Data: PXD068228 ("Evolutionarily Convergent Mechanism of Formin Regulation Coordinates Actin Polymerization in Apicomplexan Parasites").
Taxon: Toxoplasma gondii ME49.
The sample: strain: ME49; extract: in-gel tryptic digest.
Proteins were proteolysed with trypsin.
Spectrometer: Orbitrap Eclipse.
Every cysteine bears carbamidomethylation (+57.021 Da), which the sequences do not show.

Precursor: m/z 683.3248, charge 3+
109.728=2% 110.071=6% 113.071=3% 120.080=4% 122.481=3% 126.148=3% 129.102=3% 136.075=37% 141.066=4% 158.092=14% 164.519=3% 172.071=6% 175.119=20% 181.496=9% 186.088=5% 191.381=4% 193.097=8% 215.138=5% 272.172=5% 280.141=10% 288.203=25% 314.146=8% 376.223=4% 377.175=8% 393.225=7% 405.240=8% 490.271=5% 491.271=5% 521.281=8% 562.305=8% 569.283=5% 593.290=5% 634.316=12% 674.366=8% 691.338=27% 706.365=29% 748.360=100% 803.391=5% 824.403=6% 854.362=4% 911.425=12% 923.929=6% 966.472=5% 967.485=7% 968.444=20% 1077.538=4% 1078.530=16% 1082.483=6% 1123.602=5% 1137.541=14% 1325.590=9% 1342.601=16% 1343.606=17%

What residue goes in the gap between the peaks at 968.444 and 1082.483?
The residue matching the gap of 114.039 is asparagine (N), residue mass 114.043.

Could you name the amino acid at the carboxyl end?
Arginine, symbol R.

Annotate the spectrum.
175.119 (y1); 377.175 (y3); 634.316 (y6); 691.338 (y7); 748.360 (y8); 911.425 (y9); 968.444 (y10); 1082.483 (y11); 1342.601 (y13); 186.088 (b2); 314.146 (b3); 706.365 (b7); 966.472 (b9); 1137.541 (b11); 569.283 (b11²⁺); 280.141 (y5-H2O²⁺); 1325.590 (y13-NH3); 158.092 (a2); 172.071 (int. NG); 393.225 (int. AAHL); 110.071 (immonium H); 136.075 (immonium Y); 1343.606 (y13 isotope)

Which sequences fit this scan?
1. NAQAAHLPYNGYGGGSLSDR - 0.99

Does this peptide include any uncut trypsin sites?
None.

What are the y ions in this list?
y1, y3, y6, y7, y8, y9, y10, y11 and y13.